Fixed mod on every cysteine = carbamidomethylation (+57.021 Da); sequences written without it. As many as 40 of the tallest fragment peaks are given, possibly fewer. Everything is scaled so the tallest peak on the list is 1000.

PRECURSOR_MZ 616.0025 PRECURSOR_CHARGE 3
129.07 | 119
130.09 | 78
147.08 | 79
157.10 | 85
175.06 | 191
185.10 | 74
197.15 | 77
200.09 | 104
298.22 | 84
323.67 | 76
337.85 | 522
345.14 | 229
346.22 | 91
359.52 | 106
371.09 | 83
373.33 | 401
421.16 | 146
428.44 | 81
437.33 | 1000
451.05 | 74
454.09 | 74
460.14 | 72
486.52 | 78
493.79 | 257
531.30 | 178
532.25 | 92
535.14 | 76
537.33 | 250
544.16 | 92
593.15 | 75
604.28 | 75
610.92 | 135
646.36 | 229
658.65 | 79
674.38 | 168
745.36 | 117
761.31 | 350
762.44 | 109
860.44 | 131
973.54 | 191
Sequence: RPVIAHAQLVDDADLGR [0.99]
Modifications: none
Formula: C79H132N26O25
Matched intensity: 74%
Backbone bonds with an ion: 11 of 16
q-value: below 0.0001
Precursor neutral mass: 1844.986 Da
Order taken from the database: R1-A5, L15-G16
Annotated peaks: 175.06 (y(1)), 345.14 (y(3)), 460.14 (y(4)), 531.30 (y(5)), 323.67 (y(6)²⁺), 761.31 (y(7)), 860.44 (y(8)), 973.54 (y(9)), 537.33 (b(5)), 674.38 (b(6)), 337.85 (b(6)²⁺), 745.36 (b(7)), 373.33 (b(7)²⁺), 437.33 (b(8)²⁺), 493.79 (b(9)²⁺), 658.65 (b(12)²⁺), 157.10 (y(1)-H2O), 428.44 (b(8)-H2O²⁺), 129.07 (a(1)), 646.36 (y(6) or a(6)), 762.44 (y(7) M+1)

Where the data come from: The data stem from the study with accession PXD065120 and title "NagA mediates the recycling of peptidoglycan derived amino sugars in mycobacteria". Sampled organism(s): Mycolicibacterium smegmatis. Sample details: material: whole cells; medium: Middlebrook 7H9; time: mid-exponential phase (OD600 0.8); genotype: nagA deletion mutant. enzyme=trypsin. The mass spectrometer used for acquisition was Orbitrap Fusion. Fragments were measured at unit resolution, so match them within 0.5 m/z.